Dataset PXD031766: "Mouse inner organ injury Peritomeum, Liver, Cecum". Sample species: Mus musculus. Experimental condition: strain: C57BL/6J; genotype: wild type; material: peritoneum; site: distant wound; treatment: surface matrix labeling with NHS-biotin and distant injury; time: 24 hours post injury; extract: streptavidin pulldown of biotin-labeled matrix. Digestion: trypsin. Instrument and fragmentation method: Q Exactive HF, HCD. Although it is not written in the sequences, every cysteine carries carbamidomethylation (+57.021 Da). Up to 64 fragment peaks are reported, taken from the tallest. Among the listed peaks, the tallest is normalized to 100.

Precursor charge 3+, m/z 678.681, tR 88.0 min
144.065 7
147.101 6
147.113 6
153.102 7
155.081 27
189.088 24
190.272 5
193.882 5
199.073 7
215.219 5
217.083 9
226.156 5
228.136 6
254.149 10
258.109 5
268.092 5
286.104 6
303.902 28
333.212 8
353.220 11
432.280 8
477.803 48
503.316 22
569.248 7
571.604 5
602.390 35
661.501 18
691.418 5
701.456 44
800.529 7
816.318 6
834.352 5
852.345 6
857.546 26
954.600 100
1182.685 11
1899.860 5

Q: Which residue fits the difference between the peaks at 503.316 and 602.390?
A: A residue mass of 99.068, that of valine (V), matches the observed gap of 99.074.

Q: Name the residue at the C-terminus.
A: Lysine, symbol K.

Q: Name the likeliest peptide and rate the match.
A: DTSSTLCSPMPGVVVAVSVK, 0.99

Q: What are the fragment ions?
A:
- y1, 147.113
- PG internal, 155.081
- a2, 189.088
- b2-H2O, 199.073
- b2, 217.083
- PGV internal, 254.149
- b3-H2O, 286.104
- y3, 333.212
- PGVV internal, 353.220
- y4, 432.280
- y10²⁺, 477.803
- y5, 503.316
- y6, 602.390
- y7, 701.456
- y8, 800.529
- b8, 852.345
- y9, 857.546
- y10, 954.600
- y12, 1182.685

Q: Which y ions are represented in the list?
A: y1, y3, y4, y5, y6, y7, y8, y9, y10 and y12.